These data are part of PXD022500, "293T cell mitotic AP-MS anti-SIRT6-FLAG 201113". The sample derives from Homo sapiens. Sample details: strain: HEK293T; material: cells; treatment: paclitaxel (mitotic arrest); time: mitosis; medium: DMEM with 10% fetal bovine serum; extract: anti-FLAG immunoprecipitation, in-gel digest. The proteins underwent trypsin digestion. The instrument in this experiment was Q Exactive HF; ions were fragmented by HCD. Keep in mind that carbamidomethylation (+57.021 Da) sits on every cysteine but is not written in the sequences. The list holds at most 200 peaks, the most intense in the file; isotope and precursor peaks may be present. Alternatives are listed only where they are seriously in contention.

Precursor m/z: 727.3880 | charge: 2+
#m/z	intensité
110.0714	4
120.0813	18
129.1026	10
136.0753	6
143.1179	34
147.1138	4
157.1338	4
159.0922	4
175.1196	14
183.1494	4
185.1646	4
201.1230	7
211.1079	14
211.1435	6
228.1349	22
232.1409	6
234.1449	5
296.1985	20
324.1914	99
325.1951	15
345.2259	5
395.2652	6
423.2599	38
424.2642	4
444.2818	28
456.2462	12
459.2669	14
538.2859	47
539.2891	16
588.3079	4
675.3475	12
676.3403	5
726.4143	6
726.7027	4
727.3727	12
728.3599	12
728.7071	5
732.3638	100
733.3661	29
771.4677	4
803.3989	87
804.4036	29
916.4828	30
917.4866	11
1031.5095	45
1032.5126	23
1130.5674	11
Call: LN[-17.0265]LVDLAGSENIGR
Confidence in the match: 60%
Other candidates: something unlisted, 40%
Neutral mass: 1452.761 Da
Peaks accounted for:
| m/z | ion |
|---|---|
| 175.1196 | y1 |
| 232.1409 | y2 |
| 345.2259 | y3 |
| 459.2669 | y4 |
| 588.3079 | y5 |
| 675.3475 | y6 |
| 732.3638 | y7 |
| 803.3989 | y8 |
| 916.4828 | y9 |
| 1031.5095 | y10 |
| 1130.5674 | y11 |
| 211.1079 | b2 |
| 324.1914 | b3 |
| 423.2599 | b4 |
| 538.2859 | b5 |
| 296.1985 | a3 |
| 395.2652 | a4 |
| 228.1349 | int. NI |
| 325.1951 | b3 isotope |
| 424.2642 | b4 isotope |
| 539.2891 | b5 isotope |
| 733.3661 | y7 isotope |
| 804.4036 | y8 isotope |
| 917.4866 | y9 isotope |
| 1032.5126 | y10 isotope |